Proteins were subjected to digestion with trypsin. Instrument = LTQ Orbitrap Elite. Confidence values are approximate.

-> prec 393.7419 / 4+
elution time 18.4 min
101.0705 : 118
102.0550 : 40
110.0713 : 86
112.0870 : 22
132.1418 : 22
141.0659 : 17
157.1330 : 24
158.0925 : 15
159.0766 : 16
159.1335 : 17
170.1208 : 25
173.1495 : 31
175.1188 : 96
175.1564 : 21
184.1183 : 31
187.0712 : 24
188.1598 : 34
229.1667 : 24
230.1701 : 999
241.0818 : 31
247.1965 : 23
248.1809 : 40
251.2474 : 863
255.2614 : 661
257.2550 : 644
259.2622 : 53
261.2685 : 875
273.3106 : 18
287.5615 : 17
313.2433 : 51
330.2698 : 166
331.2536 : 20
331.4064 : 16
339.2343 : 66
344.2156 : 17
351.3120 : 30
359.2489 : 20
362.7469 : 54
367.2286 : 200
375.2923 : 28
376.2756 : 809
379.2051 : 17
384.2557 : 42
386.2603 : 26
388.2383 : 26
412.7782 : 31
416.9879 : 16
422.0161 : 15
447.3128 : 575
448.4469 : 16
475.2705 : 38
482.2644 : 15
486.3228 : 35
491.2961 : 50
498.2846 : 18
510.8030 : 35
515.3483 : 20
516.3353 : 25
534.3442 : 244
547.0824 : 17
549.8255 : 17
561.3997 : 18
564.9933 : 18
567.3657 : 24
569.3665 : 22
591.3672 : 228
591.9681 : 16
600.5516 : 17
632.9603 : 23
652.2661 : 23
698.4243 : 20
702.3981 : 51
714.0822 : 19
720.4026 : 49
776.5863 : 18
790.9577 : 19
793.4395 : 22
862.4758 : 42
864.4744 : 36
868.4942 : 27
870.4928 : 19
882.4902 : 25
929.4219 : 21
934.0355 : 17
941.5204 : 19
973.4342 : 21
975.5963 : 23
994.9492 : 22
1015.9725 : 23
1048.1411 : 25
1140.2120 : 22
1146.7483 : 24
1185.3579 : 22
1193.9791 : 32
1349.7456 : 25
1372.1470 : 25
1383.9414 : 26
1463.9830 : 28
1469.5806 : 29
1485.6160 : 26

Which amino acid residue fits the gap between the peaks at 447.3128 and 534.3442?
A difference of 87.0314 is observed; it matches serine (S), residue mass 87.0320.

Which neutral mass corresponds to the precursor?
Mass (neutral) 1570.938 Da, computed as (m/z − 1.00728) × 4.

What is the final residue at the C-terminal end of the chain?
Lysine, symbol K.

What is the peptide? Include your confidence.
(+229.16)-HK(+229.16)QEGSAK(+229.16)
Match confidence: 99%

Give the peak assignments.
101.0705: Imm-Q, 102.0550: Imm-E, 110.0713: Imm-H, 184.1183: b1++, 230.1701: whole tag, 339.2343: a1, 359.2489: y1-NH3, 362.7469: b2++, 367.2286: b1, 376.2756: y1, 447.3128: y2, 491.2961: b4++, 510.8030: b5-H2O++, 516.3353: y3-H2O, 534.3442: y3, 591.3672: y4, 702.3981: y5-H2O, 720.4026: y5

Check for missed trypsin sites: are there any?
The count is 1, after K2.

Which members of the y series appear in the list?
y1, y2, y3, y4 and y5.

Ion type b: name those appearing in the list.
b1, b2 and b4.

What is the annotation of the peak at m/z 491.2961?
The ion b4++ gives the peak at m/z 491.2961; it corresponds to the first 4 residues (HKQE), charge 2+.